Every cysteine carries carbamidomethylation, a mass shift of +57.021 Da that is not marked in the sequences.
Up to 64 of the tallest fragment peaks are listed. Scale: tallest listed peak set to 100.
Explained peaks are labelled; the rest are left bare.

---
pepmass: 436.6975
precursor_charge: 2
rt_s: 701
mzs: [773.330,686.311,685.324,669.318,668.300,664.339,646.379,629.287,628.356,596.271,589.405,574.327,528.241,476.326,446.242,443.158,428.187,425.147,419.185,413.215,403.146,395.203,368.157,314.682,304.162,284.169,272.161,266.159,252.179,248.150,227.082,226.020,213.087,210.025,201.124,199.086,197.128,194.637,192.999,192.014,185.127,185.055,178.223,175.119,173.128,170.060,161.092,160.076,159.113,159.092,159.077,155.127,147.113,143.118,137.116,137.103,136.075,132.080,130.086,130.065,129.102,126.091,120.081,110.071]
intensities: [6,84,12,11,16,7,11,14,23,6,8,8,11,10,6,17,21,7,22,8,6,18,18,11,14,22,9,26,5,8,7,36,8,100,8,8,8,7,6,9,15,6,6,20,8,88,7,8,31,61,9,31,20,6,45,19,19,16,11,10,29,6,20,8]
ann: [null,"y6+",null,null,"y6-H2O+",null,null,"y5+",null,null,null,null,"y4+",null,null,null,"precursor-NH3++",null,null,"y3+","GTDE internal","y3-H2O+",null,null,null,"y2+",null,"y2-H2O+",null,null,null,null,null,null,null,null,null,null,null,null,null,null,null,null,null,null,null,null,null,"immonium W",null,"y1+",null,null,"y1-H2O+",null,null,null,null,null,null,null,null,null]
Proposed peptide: WGTDEEK(+8) - 99%
Modifications: a heavy SILAC label on K7
Source protein: Annexin A5 (ANXA5, P08758)
Protein's organism: Homo sapiens
Precursor neutral mass: 871.380 Da
Residues the ladder does not order: none

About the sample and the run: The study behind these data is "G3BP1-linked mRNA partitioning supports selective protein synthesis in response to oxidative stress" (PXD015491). Derived from Homo sapiens. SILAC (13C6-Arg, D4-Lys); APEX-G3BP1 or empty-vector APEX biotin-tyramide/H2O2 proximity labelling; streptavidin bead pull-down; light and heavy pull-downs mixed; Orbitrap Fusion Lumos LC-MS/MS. Digestion enzyme: trypsin. Fragment spectra were generated by HCD and measured on Orbitrap Fusion Lumos.